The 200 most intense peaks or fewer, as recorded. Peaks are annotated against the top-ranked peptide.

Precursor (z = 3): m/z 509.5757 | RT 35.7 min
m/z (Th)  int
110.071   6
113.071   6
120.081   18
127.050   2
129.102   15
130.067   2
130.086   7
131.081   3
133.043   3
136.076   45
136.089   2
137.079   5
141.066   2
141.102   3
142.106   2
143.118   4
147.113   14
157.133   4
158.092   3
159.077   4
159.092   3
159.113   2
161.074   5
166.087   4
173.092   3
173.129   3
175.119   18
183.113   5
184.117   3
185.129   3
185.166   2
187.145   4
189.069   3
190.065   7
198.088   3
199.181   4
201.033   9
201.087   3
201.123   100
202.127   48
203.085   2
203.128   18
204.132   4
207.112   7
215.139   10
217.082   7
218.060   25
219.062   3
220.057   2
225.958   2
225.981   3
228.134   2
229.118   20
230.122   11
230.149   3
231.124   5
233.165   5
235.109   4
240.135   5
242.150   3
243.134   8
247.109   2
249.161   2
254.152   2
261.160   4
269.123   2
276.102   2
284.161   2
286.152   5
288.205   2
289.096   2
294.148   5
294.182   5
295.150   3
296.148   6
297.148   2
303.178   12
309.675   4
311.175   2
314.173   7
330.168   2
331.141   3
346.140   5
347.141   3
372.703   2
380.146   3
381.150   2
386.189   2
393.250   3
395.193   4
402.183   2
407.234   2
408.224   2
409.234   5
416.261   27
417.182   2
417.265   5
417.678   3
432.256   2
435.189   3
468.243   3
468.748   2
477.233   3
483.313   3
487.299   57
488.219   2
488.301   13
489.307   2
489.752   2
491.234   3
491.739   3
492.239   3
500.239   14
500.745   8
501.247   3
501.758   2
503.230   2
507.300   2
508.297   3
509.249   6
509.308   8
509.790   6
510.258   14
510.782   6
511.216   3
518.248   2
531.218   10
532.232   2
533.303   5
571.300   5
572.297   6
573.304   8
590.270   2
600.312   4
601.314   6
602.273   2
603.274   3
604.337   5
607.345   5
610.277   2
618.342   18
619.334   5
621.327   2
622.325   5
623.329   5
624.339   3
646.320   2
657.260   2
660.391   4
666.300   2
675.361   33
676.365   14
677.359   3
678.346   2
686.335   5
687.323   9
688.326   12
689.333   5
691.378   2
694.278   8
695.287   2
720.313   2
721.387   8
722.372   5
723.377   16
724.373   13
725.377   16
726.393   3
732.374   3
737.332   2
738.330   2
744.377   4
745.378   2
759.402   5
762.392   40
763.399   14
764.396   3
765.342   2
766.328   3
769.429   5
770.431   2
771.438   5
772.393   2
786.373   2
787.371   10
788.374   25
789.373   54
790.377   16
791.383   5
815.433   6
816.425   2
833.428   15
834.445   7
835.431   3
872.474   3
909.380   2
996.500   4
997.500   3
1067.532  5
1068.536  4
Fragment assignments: [(487.299, "y4"), (136.076, "imm(Y)"), (762.392, "y7"), (675.361, "y6"), (416.261, "y3"), (218.060, "b2"), (618.342, "y5"), (175.119, "y1"), (833.428, "y8"), (763.399, "y7 isotope"), (676.365, "y6 isotope"), (488.301, "y4 isotope"), (303.178, "y2"), (531.218, "b5"), (190.065, "a2"), (314.173, "int(IEA)"), (601.314, "y5-NH3"), (1067.532, "y10"), (137.079, "imm(Y) isotope"), (286.152, "y2-NH3"), (417.265, "y3 isotope"), (996.500, "y9"), (744.377, "y7-H2O"), (1068.536, "y10 isotope"), (309.675, "y5²⁺"), (477.233, "int(IEAY)"), (347.141, "int(ASGM)"), (133.043, "imm(C(cam))"), (997.500, "y9 isotope"), (219.062, "b2 isotope"), (435.189, "int(EAYA)"), (158.092, "y1-NH3"), (764.396, "y7 2nd isotope"), (331.141, "b3"), (276.102, "int(SGM)"), (909.380, "b9"), (590.270, "y11-NH3²⁺"), (745.378, "y7-H2O isotope"), (646.320, "y12-H2O²⁺"), (489.307, "y4 2nd isotope"), (503.230, "a5")]
Sequence: GC(cam)IEAYASGMALQR, almost certain, 99%
Modified residues: carbamidomethylation on C2
Calculated monoisotopic mass: 1525.7017 Da
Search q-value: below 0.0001

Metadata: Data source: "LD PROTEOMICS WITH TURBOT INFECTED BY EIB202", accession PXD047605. This one is from Scophthalmus maximus. Recorded for this sample: material: liver lipid droplets; time: 48 hours post-injection; treatment: PBS injection (control). Peptides were generated by digestion with trypsin. The mass spectrometer used was Q Exactive HF, with HCD as the fragmentation method.